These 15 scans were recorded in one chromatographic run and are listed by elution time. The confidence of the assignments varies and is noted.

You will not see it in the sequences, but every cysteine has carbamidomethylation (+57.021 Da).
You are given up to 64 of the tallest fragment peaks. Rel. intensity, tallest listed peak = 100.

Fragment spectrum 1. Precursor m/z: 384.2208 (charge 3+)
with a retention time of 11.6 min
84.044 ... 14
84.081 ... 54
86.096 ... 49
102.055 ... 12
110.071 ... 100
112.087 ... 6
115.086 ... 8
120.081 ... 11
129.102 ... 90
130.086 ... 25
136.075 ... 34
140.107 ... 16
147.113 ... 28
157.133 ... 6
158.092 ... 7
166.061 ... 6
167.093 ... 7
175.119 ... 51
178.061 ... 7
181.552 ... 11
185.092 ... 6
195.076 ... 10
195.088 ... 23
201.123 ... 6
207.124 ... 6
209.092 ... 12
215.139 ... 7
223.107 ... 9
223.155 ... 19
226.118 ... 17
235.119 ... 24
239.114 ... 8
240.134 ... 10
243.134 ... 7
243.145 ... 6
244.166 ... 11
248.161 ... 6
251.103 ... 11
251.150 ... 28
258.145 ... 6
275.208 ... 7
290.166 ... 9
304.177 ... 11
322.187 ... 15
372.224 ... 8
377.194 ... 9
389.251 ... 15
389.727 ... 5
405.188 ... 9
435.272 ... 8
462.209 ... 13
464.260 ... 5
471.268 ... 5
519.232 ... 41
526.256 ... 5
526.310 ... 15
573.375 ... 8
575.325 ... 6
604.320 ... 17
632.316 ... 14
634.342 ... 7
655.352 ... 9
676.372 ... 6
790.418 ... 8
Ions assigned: 147.113 y1; 244.166 y2; 290.166 y5++; 251.150 b2; 322.187 b3; 435.272 b4; 129.102 y1-H2O; 130.086 y1-NH3; 464.260 y4-H2O; 304.177 b3-H2O; 223.155 a2; 84.081 Imm-K-NH3; 86.096 Imm-L/I; 110.071 Imm-H
Candidate: HLALHPHTPK (confidence 99%)

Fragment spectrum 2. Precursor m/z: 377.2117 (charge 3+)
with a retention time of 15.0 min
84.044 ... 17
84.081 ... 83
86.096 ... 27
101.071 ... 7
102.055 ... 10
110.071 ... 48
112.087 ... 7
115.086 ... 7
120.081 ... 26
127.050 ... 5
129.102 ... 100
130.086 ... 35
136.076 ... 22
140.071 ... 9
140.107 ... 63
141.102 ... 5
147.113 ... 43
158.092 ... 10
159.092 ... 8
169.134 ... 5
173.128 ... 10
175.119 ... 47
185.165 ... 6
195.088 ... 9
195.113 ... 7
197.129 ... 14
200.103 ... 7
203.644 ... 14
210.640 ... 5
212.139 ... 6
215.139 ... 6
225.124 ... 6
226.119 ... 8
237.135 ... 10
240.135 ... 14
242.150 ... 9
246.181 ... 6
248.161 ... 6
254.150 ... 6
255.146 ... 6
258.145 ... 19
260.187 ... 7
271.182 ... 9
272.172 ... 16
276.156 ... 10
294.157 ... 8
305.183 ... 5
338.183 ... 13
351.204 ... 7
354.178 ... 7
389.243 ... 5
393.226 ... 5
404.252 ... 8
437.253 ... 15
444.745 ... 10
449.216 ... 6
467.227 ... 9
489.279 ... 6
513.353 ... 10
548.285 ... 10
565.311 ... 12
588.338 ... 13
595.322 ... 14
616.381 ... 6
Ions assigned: 147.113 y1; 276.156 y2; 389.243 y3; 444.745 y7++; 242.150 b2; 129.102 y1-H2O; 130.086 y1-NH3; 258.145 y2-H2O; 225.124 b2-NH3; 595.322 b5-H2O; 101.071 a1; 565.311 parent++; 84.044 Imm-E-H2O; 84.081 Imm-K-NH3; 86.096 Imm-L/I; 102.055 Imm-E
Candidate: QLEKNQLEK (confidence 98%)

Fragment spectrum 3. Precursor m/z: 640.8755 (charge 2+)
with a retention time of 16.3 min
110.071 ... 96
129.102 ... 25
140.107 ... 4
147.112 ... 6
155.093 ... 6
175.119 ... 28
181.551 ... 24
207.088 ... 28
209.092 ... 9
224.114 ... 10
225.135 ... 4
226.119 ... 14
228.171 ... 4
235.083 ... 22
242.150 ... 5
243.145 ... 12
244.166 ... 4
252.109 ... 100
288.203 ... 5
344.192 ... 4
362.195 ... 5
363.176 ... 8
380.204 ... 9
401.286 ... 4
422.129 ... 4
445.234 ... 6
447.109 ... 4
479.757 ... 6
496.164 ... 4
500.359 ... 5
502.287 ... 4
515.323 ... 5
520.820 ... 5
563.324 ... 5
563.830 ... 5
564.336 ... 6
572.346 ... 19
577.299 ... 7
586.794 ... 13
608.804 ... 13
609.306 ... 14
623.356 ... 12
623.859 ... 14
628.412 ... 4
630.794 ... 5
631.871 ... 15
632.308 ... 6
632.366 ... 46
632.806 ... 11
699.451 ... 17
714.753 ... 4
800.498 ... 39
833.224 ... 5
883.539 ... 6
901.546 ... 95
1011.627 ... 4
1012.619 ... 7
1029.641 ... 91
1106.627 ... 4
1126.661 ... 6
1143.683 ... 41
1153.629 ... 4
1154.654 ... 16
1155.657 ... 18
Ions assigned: 175.119 y1; 288.203 y2; 401.286 y3; 500.359 y4; 628.412 y5; 699.451 y6; 800.498 y7; 901.546 y8; 1029.641 y9; 515.323 y9++; 1143.683 y10; 572.346 y10++; 252.109 b2; 380.204 b3; 1106.627 b10; 883.539 y8-H2O; 1011.627 y9-H2O; 1012.619 y9-NH3; 1126.661 y10-NH3; 563.830 y10-NH3++; 235.083 b2-NH3; 362.195 b3-H2O; 363.176 b3-NH3; 224.114 a2; 631.871 parent-H2O++; 632.366 parent-NH3++; 243.145 int NK; 344.192 int NKT; 110.071 Imm-H; 564.336 y10-NH3++ isotope
Candidate: HNKTTAQVLIR (confidence 99%)

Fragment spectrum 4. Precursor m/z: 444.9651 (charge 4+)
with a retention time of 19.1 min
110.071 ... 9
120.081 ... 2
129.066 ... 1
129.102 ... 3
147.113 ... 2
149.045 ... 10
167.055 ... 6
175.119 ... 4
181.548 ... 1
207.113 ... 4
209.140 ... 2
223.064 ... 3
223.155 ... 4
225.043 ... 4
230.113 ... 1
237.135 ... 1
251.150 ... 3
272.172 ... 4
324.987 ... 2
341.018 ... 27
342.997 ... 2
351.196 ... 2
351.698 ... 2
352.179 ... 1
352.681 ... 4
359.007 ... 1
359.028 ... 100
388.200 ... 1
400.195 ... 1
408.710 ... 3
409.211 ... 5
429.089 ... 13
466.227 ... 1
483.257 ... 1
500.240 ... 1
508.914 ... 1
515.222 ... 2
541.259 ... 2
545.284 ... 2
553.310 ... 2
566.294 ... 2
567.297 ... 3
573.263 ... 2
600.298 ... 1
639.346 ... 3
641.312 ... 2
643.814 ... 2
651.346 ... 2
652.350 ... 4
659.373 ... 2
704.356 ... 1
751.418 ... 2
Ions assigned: 175.119 y1; 641.312 y6; 500.240 y9++; 600.298 y11++; 643.814 y12++; 207.113 a2; 110.071 Imm-H; 120.081 Imm-F
Candidate: SFQQSSLSRDSQGHGR (confidence 90%)

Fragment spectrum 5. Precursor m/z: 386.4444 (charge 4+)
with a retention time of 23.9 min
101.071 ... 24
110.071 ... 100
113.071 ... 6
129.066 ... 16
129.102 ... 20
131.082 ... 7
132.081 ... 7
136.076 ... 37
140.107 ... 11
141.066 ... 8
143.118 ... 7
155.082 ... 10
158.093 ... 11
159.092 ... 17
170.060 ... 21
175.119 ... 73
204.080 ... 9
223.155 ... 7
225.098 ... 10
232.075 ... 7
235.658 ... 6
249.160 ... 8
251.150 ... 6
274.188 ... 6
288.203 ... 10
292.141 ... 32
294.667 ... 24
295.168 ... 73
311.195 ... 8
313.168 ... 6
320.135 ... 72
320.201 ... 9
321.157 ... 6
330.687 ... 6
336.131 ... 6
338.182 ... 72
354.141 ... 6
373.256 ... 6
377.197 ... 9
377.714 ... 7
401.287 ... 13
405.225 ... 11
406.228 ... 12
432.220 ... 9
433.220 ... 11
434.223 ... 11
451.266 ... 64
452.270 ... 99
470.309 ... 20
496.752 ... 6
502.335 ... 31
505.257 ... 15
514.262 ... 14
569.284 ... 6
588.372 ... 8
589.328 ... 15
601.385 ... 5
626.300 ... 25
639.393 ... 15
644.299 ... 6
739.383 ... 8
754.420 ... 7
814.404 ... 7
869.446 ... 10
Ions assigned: 644.299 y6; 814.404 y8; 569.284 y11++; 129.102 y1-H2O; 626.300 y6-H2O; 739.383 y7-H2O; 249.160 a2; 110.071 Imm-H; 136.076 Imm-Y
Candidate: IYESHVGISSHEGK (confidence 60%)
Another precursor seems to contribute: GAGTDDHTLIR (3+, m/z 385.86): 129.066 b2; 175.119 y1; 288.203 y2; 401.287 y3; 502.335 y4; 639.393 y5; 754.420 y6; 869.446 y7

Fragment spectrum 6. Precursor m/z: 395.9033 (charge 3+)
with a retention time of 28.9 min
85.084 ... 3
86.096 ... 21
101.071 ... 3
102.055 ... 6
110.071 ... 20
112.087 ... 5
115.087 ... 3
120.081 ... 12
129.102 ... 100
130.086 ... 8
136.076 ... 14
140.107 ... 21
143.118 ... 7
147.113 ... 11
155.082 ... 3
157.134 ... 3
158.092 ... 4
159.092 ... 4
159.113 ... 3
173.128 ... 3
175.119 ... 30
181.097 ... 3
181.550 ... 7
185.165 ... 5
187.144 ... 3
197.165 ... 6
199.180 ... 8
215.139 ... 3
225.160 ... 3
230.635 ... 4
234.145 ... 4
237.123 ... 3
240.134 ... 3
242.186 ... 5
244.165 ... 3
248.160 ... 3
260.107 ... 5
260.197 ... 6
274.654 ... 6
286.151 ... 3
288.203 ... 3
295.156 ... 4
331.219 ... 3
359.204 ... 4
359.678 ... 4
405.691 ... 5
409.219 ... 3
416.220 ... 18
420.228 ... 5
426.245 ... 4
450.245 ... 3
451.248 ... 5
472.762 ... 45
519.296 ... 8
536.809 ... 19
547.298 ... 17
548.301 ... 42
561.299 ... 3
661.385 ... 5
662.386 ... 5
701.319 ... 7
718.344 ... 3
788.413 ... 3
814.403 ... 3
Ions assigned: 175.119 y1; 331.219 y2; 230.635 y3++; 295.156 y4++; 718.344 y5; 359.678 y5++; 416.220 y6++; 472.762 y7++; 536.809 y8++; 242.186 b2; 158.092 y1-NH3; 286.151 y4-H2O++; 701.319 y5-NH3; 814.403 y6-NH3; 225.160 b2-NH3; 86.096 Imm-L/I; 102.055 Imm-E; 112.087 Imm-R-NH3
Candidate: LKLLEEERR (confidence 99%)

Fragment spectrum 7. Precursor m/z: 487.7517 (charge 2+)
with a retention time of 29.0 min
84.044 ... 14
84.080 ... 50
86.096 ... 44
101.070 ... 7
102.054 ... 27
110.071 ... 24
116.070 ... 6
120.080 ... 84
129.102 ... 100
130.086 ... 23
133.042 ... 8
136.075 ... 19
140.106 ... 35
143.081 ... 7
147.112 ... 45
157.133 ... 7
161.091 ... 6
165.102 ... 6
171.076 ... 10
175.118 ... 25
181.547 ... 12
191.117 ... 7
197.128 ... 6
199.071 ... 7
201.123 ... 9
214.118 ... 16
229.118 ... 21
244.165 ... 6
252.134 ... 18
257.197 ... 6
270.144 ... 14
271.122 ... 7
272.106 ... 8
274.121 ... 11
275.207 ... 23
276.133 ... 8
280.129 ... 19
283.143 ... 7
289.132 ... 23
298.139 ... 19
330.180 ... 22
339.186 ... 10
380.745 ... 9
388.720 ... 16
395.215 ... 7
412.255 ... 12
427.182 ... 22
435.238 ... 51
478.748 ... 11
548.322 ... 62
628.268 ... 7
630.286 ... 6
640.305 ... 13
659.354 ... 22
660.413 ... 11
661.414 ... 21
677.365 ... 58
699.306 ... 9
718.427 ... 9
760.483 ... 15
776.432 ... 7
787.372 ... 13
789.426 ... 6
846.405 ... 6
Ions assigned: 147.112 y1; 275.207 y2; 435.238 y3; 548.322 y4; 677.365 y5; 339.186 y5++; 776.432 y6; 388.720 y6++; 199.071 b2; 298.139 b3; 427.182 b4; 129.102 y1-H2O; 130.086 y1-NH3; 257.197 y2-H2O; 659.354 y5-H2O; 330.180 y5-H2O++; 280.129 b3-H2O; 84.044 a1; 171.076 a2; 270.144 a3; 478.748 parent-H2O++; 201.123 int VE-CO; 229.118 int VE; 274.121 int LC; 289.132 int CK; 84.080 Imm-K-NH3; 86.096 Imm-L/I; 101.070 Imm-Q; 102.054 Imm-E; 133.042 Imm-C(cam)
Candidate: (pyro)-QSVELCKK (confidence 99%)

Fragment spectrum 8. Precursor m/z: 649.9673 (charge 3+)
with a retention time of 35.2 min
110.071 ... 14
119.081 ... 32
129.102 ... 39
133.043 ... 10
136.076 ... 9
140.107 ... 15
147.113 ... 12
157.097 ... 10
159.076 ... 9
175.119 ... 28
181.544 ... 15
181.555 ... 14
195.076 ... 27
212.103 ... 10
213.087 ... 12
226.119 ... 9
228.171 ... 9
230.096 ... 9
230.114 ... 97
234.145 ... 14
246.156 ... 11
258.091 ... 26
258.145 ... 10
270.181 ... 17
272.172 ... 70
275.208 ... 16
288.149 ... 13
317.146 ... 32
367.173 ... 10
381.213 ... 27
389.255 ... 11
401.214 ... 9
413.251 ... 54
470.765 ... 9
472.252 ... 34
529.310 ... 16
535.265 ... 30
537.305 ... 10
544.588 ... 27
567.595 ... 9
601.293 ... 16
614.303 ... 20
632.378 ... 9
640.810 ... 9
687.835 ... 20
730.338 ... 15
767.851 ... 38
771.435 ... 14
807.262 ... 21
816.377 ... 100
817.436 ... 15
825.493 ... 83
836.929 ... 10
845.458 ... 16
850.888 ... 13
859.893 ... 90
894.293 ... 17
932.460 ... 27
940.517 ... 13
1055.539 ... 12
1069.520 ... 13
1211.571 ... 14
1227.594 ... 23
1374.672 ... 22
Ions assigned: 175.119 y1; 272.172 y2; 401.214 y3; 529.310 y4; 825.493 y7; 413.251 y7++; 940.517 y8; 470.765 y8++; 1055.539 y9; 1227.594 y11; 614.303 y11++; 1374.672 y12; 687.835 y12++; 767.851 y13++; 816.377 y14++; 544.588 y14+++; 859.893 y15++; 230.114 b2; 317.146 b3; 850.888 y15-H2O++; 212.103 b2-H2O; 213.087 b2-NH3; 230.096 int PC-CO; 258.091 int PC; 258.145 int KE; 133.043 Imm-C(cam)
Candidate: TQSPCFGDDDPAKKEPR (confidence 99%)

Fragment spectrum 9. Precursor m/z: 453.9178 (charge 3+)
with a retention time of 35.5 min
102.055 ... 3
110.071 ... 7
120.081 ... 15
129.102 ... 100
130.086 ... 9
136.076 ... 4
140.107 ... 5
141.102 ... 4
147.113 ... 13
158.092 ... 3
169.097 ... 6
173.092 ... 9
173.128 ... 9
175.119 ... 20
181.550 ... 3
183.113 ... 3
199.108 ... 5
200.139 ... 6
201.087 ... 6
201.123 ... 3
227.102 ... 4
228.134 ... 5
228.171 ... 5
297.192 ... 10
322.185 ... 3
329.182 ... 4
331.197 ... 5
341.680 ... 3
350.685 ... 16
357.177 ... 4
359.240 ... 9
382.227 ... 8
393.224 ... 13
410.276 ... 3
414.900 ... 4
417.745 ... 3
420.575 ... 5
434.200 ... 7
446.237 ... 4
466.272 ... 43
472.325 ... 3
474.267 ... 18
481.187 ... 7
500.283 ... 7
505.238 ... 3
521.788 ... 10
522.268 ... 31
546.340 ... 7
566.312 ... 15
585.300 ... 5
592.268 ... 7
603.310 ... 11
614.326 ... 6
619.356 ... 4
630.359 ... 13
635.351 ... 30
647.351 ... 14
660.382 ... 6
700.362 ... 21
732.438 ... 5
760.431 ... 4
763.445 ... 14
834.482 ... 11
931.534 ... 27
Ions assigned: 175.119 y1; 359.240 y3; 474.267 y4; 603.310 y5; 700.362 y6; 350.685 y6++; 129.102 b2++; 546.340 b5; 660.382 b6; 158.092 y1-NH3; 585.300 y5-H2O; 341.680 y6-H2O++; 322.185 b6-NH3++; 102.055 Imm-E; 120.081 Imm-F
Candidate: KKAFANPEDALR (confidence 99%)
Another precursor seems to contribute: VKAEPAKIEAFR (3+, m/z 453.60): 228.171 b2; 393.224 y3; 522.268 y4; 635.351 y5; 763.445 y6; 834.482 y7; 931.534 y8

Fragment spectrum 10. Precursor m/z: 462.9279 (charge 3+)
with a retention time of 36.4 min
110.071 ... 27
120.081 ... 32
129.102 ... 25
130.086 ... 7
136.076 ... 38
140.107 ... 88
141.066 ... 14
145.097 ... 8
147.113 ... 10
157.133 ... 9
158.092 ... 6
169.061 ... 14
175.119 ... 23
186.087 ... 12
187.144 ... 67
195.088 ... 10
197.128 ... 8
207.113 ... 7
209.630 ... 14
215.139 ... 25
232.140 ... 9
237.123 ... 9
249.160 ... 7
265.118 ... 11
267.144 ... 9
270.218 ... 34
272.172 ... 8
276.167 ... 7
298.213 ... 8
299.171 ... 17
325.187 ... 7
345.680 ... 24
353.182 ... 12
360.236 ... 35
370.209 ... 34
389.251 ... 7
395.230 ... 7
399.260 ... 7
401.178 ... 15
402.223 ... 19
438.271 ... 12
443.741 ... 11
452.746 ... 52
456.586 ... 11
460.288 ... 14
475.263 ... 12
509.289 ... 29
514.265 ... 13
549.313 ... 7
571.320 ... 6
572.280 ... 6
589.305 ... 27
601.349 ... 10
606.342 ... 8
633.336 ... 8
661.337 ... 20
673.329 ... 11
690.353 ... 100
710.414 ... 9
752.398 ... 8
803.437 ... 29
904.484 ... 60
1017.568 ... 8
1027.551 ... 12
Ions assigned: 175.119 y1; 276.167 y2; 690.353 y6; 345.680 y6++; 803.437 y7; 402.223 y7++; 1017.568 y9; 509.289 y9++; 370.209 b3; 158.092 y1-NH3; 673.329 y6-NH3; 353.182 b3-NH3; 299.171 int IQG
Candidate: QIQTLIQGTQTR (confidence 90%)

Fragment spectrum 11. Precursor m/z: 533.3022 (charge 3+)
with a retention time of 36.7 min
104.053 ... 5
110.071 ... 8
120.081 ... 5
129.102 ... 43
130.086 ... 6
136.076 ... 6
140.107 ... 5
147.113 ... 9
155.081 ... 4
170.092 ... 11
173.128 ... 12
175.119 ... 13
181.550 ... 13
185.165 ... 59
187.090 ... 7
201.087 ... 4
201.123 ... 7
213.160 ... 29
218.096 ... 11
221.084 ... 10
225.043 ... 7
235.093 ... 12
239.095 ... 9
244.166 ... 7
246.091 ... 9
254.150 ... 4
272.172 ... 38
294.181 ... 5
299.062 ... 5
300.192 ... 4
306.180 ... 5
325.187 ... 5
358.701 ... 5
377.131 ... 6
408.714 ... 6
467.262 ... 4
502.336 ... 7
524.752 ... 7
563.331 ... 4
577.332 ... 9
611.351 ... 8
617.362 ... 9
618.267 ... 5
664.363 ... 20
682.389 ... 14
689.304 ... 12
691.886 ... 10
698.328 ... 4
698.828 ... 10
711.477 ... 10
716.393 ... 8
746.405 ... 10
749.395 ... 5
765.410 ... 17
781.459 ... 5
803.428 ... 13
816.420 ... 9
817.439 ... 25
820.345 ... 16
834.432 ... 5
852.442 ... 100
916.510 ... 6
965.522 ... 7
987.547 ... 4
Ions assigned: 147.113 y1; 502.336 y5; 617.362 y6; 746.405 y7; 817.439 y8; 916.510 y9; 987.547 y10; 691.886 y15++; 611.351 b7; 306.180 b7++; 682.389 b8; 781.459 b9; 129.102 y1-H2O; 130.086 y1-NH3
Candidate: KSPGVAAAVAEDGGLKK (confidence 99%)
Another precursor seems to contribute: VLSTSSTLTR (2+, m/z 532.80): 175.119 y1; 213.160 b2; 300.192 b3; 577.332 y5; 664.363 y6; 765.410 y7; 852.442 y8; 965.522 y9

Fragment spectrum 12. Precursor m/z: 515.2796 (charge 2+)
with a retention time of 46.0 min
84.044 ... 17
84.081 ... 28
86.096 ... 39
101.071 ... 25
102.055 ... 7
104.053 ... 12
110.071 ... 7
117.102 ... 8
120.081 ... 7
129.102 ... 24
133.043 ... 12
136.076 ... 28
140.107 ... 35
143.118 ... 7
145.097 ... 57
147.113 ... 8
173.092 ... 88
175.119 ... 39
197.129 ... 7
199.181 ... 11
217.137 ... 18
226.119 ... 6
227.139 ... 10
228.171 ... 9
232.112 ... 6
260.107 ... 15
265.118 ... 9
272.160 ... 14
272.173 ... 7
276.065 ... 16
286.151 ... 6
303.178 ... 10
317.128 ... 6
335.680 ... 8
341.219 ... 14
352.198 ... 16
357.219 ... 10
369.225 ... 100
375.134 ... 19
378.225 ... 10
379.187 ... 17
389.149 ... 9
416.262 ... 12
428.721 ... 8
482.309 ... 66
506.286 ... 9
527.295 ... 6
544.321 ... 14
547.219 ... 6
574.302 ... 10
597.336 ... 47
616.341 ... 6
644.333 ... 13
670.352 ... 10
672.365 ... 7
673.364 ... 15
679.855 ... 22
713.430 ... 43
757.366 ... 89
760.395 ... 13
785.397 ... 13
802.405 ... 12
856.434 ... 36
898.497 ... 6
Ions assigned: 175.119 y1; 713.430 y6; 357.219 y6++; 317.128 b3; 84.044 Imm-Q-NH3; 86.096 Imm-L/I; 101.071 Imm-Q; 104.053 Imm-M
Candidate: MGQPQITVR (confidence 90%)
Another precursor seems to contribute: TAVCDIPPR (2+, m/z 514.76): 173.092 b2; 272.160 b3; 272.173 y2; 369.225 y3; 482.309 y4; 547.219 b5; 597.336 y5; 757.366 y6; 856.434 y7

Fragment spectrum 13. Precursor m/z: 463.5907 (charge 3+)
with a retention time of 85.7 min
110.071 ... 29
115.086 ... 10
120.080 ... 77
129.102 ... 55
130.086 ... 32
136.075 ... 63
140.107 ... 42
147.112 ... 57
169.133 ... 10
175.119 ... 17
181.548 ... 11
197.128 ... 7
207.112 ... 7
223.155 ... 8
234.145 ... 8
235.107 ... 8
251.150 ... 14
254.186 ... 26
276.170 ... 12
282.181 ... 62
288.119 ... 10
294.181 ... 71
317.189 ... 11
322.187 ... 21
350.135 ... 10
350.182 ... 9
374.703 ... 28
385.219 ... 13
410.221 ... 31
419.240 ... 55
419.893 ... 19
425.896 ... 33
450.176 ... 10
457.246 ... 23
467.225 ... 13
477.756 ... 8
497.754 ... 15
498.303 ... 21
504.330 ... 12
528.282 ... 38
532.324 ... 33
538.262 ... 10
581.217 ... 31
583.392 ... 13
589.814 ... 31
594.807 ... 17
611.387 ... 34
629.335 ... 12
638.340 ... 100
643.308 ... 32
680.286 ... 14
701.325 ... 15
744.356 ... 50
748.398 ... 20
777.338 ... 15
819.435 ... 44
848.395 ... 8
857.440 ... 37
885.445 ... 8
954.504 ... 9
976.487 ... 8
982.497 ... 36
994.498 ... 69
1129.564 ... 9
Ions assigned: 175.119 y1; 419.240 y3; 532.324 y4; 317.189 y5++; 589.814 y10++; 638.340 y11++; 425.896 y11+++; 857.440 b8; 629.335 y11-H2O++
Candidate: LPVEAM(ox)VTILMR (confidence 90%)
Another precursor seems to contribute: IRDLLPVMCDR (3+, m/z 463.24): 385.219 b3; 450.176 y3; 498.303 b4; 581.217 y4; 611.387 b5; 680.286 y5; 777.338 y6

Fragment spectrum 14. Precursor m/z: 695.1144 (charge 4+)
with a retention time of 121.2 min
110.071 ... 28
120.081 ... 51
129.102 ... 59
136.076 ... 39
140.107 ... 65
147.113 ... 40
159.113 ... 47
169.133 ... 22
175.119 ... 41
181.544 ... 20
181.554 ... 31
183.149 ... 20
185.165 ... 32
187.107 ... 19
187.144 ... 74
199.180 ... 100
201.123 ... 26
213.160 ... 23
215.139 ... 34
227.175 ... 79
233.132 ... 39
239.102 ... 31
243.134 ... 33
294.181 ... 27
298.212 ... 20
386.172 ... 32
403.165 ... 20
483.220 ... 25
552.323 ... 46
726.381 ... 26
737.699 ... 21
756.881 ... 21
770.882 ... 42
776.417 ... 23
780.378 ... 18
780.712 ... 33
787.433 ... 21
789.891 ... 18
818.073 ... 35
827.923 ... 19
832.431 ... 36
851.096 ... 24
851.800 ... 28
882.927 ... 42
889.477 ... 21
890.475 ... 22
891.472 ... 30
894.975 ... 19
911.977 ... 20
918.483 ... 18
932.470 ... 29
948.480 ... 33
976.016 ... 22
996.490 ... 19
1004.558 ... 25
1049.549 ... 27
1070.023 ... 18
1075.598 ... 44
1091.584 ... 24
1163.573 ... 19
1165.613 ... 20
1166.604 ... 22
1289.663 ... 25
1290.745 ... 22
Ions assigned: 787.433 y7; 770.882 y13++; 882.927 y15++; 996.490 y17++; 1070.023 y18++; 780.378 y20+++; 818.073 y21+++; 851.096 y22+++; 227.175 b2; 199.180 a2; 110.071 Imm-H; 120.081 Imm-F; 780.712 y20+++ isotope
Candidate: LLVLEAFQVSHPCRQPDTPTELRA (confidence 90%)

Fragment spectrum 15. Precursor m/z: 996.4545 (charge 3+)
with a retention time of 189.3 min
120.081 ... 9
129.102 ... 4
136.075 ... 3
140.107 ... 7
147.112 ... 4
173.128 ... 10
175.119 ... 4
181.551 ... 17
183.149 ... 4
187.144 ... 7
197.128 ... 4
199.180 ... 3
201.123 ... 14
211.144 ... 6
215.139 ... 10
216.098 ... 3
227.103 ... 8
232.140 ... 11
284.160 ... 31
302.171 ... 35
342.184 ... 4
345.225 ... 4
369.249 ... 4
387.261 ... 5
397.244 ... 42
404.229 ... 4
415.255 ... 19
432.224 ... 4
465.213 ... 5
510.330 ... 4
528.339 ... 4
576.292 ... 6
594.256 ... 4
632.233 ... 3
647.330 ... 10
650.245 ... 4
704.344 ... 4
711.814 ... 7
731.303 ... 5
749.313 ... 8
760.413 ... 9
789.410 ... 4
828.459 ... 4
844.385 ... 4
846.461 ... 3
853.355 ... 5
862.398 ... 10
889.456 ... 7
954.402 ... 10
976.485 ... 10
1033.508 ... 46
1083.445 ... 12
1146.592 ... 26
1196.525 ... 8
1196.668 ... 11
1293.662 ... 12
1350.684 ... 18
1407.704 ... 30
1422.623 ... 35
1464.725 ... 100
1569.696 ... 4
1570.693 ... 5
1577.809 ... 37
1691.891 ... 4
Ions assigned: 147.112 y1; 465.213 y4; 594.256 y5; 853.355 y7; 954.402 y8; 1083.445 y9; 1196.525 y10; 1422.623 y12; 711.814 y12++; 1569.696 y13; 650.245 b7; 749.313 b8; 862.398 b9; 129.102 y1-H2O; 201.123 y2-NH3; 632.233 b7-H2O; 731.303 b8-H2O; 844.385 b9-H2O; 120.081 Imm-F; 1570.693 y13 isotope
Candidate: SGSSMEAVLPIMSQFPEIETCVECSAK (confidence 90%)
Another precursor seems to contribute: SITIIGGGFLGSELACALGR (2+, m/z 996.53): 175.119 y1; 232.140 y2; 302.171 b3; 345.225 y3; 415.255 b4; 528.339 b5; 576.292 y5; 647.330 y6; 760.413 y7; 889.456 y8; 976.485 y9; 1033.508 y10; 1146.592 y11; 1293.662 y12; 1350.684 y13; 1407.704 y14; 1464.725 y15; 1577.809 y16

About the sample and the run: Species in the dataset: Escherichia coli and Homo sapiens. Experimental condition: strain: A549; material: cells; treatment: no fixation; dose: 1 mM labeling reagent; time: 30 min labeling; medium: Ham's F-12K with 10% FBS. Protease for the digest: trypsin. The instrument in this experiment was Orbitrap Eclipse; ions were fragmented by HCD.